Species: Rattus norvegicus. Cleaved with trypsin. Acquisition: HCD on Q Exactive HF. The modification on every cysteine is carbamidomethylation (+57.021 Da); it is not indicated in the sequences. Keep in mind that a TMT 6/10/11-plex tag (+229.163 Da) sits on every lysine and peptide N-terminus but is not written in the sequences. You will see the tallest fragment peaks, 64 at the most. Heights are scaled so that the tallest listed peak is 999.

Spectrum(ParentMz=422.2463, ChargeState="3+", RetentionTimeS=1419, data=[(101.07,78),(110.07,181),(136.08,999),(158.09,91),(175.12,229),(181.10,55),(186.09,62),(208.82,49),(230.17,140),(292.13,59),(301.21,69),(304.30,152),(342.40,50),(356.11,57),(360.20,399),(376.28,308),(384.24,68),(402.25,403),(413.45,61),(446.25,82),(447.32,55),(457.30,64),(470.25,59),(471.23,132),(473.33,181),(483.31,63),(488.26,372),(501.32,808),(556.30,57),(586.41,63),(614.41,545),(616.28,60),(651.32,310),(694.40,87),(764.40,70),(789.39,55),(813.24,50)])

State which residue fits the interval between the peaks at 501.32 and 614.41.
A gap of 113.09 fits leucine or isoleucine (L/I), residue mass 113.08.

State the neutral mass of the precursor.
With 1.00728 as the proton mass, (m/z − 1.00728) × 3 = 1263.717 Da.

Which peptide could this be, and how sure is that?
ATVLYQGQR - 0.99

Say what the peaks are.
101.07 = imm. Q; 136.08 = imm. Y; 158.09 = y1-NH3+; 175.12 = y1+; 186.09 = int(QG); 230.17 = cleaved tag; 292.13 = int(YQ); 301.21 = b1+; 360.20 = y3+; 384.24 = b2-H2O+; 402.25 = b2+; 470.25 = y4-H2O+; 471.23 = y4-NH3+; 473.33 = a3+; 483.31 = b3-H2O+; 488.26 = y4+; 501.32 = b3+; 586.41 = a4+; 614.41 = b4+; 651.32 = y5+; 764.40 = y6+

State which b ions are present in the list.
b1, b2, b3 and b4.

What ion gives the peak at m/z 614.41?
m/z 614.41 is assigned as b4+, that is, the first 4 residues (ATVL), charge 1+.

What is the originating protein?
Beta-2-glycoprotein 1 (Apoh, P26644), residues 223 to 231.

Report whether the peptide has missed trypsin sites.
No.